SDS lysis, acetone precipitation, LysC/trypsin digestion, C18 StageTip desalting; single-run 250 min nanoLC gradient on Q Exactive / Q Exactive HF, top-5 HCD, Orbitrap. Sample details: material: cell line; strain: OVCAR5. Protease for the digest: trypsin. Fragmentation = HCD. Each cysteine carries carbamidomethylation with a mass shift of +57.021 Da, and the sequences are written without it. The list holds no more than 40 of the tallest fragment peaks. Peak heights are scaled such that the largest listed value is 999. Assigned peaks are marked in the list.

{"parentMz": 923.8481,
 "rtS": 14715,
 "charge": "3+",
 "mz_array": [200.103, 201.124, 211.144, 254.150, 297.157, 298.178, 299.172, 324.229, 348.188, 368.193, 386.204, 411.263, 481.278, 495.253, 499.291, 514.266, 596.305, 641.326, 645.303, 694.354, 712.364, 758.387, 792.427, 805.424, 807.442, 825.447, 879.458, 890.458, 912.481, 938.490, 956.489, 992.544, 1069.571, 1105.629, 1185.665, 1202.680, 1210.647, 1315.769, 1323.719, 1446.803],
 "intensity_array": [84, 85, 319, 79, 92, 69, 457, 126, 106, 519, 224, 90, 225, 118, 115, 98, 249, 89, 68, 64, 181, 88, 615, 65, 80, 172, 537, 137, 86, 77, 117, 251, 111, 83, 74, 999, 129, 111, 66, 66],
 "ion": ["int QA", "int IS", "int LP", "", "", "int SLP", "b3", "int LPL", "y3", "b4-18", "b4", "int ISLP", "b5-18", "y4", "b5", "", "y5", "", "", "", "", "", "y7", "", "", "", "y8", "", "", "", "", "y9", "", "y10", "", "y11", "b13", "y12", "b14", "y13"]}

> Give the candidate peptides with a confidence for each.
- NAISLPTIGGSQALMLPLLSPVTFNSK: 99%

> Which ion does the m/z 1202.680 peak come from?
The peak at m/z 1202.680 is y11: the last 11 residues (PLLSPVTFNSK), charge 1+.

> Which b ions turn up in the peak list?
b3, b4, b5, b13 and b14.

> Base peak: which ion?
You are looking at y11 at m/z 1202.680, which corresponds to the last 11 residues (PLLSPVTFNSK), charge 1+.